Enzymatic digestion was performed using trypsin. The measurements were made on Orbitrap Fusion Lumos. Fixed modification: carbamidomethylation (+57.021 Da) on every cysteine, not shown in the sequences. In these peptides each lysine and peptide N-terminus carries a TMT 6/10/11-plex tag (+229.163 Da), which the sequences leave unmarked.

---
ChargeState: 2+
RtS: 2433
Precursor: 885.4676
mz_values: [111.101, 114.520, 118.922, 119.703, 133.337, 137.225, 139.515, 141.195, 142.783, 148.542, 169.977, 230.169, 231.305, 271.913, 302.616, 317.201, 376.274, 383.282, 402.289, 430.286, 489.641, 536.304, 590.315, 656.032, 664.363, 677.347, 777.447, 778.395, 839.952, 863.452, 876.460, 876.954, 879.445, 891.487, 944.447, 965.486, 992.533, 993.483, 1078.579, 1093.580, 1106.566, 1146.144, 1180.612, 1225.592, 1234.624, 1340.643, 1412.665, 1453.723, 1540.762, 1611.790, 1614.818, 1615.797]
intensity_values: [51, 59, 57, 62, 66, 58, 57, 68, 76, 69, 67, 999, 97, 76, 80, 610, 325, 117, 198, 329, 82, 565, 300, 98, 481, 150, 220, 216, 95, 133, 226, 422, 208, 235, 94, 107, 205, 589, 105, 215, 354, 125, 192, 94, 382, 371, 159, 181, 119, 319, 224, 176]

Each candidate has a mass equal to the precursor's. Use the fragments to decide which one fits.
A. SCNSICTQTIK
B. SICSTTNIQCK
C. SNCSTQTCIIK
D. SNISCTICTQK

Answer: B

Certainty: confident, 99%
Matched peaks:
230.169  whole tag
317.201  b1
376.274  y1
402.289  a2
430.286  b2
536.304  y2
590.315  b3
664.363  y3
677.347  b4
777.447  y4
778.395  b5
876.460  p-H2O²⁺
876.954  p-NH3²⁺
879.445  b6
891.487  y5
965.486  a7
992.533  y6
993.483  b7
1078.579  a8
1093.580  y7
1106.566  b8
1180.612  y8
1234.624  b9
1340.643  y9
1453.723  y10